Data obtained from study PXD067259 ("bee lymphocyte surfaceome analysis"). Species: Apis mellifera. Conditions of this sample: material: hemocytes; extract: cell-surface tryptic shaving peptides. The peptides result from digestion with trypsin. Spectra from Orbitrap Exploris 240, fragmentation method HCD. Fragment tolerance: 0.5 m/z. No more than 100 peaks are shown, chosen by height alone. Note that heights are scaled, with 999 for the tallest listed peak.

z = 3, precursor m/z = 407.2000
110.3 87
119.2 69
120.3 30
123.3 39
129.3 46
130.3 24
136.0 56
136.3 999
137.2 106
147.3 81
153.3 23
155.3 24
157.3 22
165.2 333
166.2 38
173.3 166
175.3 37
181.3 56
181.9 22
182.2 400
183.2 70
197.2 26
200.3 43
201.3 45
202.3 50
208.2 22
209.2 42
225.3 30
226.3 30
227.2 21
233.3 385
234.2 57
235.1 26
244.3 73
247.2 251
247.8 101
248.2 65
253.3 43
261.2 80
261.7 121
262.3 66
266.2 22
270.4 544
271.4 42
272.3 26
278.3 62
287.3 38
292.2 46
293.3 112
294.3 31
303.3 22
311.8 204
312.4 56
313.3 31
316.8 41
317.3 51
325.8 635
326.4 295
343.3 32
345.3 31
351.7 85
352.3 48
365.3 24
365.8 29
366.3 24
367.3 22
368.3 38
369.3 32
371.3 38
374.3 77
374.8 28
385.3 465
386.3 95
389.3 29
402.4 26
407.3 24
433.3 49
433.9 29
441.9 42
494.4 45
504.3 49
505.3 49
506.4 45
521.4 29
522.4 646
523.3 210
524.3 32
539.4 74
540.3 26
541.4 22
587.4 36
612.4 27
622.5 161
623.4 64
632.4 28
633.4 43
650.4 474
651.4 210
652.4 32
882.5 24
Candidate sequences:
1) RLDHQPYQY (very strong)
Chemical formula: C55H78N16O16; Calculated monoisotopic mass: 1218.5782 Da; Precursor mass error: +0.0 ppm; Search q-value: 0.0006; Protein's organism: Apis mellifera; Observed mass: 1218.578 Da
Fragment ions:
182.2: y1
270.4: b2
385.3: b3
522.4: b4
261.7: b4++
650.4: b5
325.8: b5++
293.3: y2-NH3
368.3: b3-NH3
110.3: immonium H
136.3: immonium Y
386.3: b3 iso1
523.3: b4 iso1
651.4: b5 iso1